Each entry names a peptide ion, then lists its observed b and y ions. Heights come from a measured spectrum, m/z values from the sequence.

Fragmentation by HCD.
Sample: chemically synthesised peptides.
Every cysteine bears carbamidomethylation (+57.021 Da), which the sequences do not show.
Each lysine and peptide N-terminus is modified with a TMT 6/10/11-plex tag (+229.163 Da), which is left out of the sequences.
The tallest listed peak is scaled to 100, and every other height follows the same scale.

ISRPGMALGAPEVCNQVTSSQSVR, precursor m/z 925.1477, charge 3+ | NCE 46
175.119 100 y1
274.187 10 y2
343.254 46 b1
361.219 12 y3
430.286 19 b2
471.773 8 b7 2+
489.278 8 y4
528.315 6 b8 2+
556.826 23 b9 2+
576.310 13 y5
586.387 12 b3
592.345 16 b10 2+
640.871 8 b11 2+
663.342 15 y6
705.392 17 b12 2+
747.354 5 y13 2+
764.390 29 y7
863.458 12 y8
871.502 7 b6
942.539 7 b7
991.517 8 y9
1105.560 8 y10
1112.645 12 b9
1183.682 9 b10
1265.590 5 y11

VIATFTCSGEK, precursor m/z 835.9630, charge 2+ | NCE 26
329.239 100 b1
376.276 41 y1
442.323 64 b2
505.318 6 y2
513.360 49 b3
562.340 18 y3
614.407 36 b4
649.372 20 y4
671.847 4 y10 2+
761.476 22 b5
809.402 25 y5
862.524 16 b6
910.450 39 y6
1022.554 8 b7
1057.519 35 y7
1109.586 7 b8
1158.566 44 y8
1166.608 4 b9
1229.603 62 y9
1295.650 19 b10
1342.687 66 y10

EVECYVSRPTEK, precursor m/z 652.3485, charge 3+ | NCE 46
352.213 3 y4 2+
359.213 86 b1
376.276 48 y1
458.281 50 b2
473.780 2 y6 2+
505.318 26 y2
587.324 100 b3
604.845 2 y8 2+
606.366 32 y3
626.813 4 b8 2+
684.861 5 y9 2+
703.419 74 y4
747.354 84 b4
749.382 4 y10 2+
798.916 5 y11 2+
910.418 34 b5
946.552 3 y6
1009.486 13 b6
1045.620 3 y7
1096.518 6 b7

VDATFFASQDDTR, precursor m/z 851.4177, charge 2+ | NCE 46
175.119 30 y1
276.167 100 y2
329.239 13 b1
391.194 10 y3
444.266 41 b2
506.221 1 y4
515.303 12 b3
616.350 16 b4
721.311 1 y6
763.419 9 b5
910.487 3 b6

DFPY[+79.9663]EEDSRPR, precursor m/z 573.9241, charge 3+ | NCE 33
175.119 7 y1
214.640 4 y3 2+
258.156 100 y4 2+
272.172 19 y2
315.670 20 y5 2+
345.197 13 b1
380.191 14 y6 2+
444.712 5 y7 2+
492.266 30 b2
515.305 3 y4
589.318 1 b3
614.753 8 y9 2+
630.332 2 y5
688.288 11 y10 2+
724.800 11 b9 2+
773.327 3 b10 2+
832.348 5 b4
961.391 6 b5
1090.433 4 b6
1205.460 13 b7

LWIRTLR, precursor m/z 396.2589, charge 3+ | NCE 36
175.119 81 y1
195.129 1 y3 2+
273.180 7 y4 2+
288.203 19 y2
329.722 6 y5 2+
343.254 99 b1
389.251 50 y3
399.763 23 b4 2+
422.761 24 y6 2+
450.287 13 b5 2+
529.334 100 b2
545.352 4 y4
642.418 29 b3
658.436 2 y5
844.515 2 y6

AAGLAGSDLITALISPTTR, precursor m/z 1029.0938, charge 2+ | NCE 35
175.119 32 y1
276.167 6 y2
301.207 87 b1
372.244 54 b2
429.266 75 b3
474.267 33 y4
542.350 87 b4
561.299 39 y5
613.387 59 b5
670.409 25 b6
674.383 18 y6
757.441 14 b7
787.467 18 y7
858.504 22 y8
872.468 100 b8
959.552 35 y9
985.552 46 b9
1072.636 25 y10
1098.636 37 b10
1185.720 94 y11
1199.683 19 b11
1270.720 21 b12
1300.747 20 y12
1383.804 31 b13
1387.779 18 y13
1444.801 67 y14
1496.889 18 b14
1515.838 80 y15
1583.921 12 b15
1628.922 17 y16
1685.943 43 y17
1756.980 51 y18

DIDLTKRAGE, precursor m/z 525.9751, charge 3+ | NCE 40
148.060 10 y1
205.082 12 y2
276.119 3 y3
345.197 29 b1
395.243 3 y5 2+
432.220 3 y4
445.766 3 y6 2+
458.281 11 b2
502.309 100 y7 2+
559.822 4 y8 2+
572.853 10 b6 2+
573.308 62 b3
616.364 19 y9 2+
686.392 6 b4
787.440 2 b5

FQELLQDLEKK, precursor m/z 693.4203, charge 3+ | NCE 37
367.270 20 y2 2+
376.276 18 y1
377.239 20 b1
431.792 6 y3 2+
488.334 100 y4 2+
505.297 14 b2
545.847 10 y5 2+
609.877 10 y6 2+
634.340 33 b3
666.419 14 y7 2+
722.961 14 y8 2+
733.534 8 y2
747.424 29 b4
787.482 13 y9 2+
851.511 20 y10 2+
851.993 18 b10 2+
860.508 23 b5
862.576 10 y3
975.660 9 y4
988.567 8 b6
1090.687 9 y5
1103.593 40 b7
1216.677 4 b8
1218.746 10 y6
1331.830 5 y7
1345.720 7 b9
1444.914 2 y8
1573.957 1 y9

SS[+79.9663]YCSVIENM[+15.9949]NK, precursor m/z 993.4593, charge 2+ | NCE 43
317.202 100 b1
376.276 84 y1
484.201 9 b2
490.319 56 y2
993.524 17 y6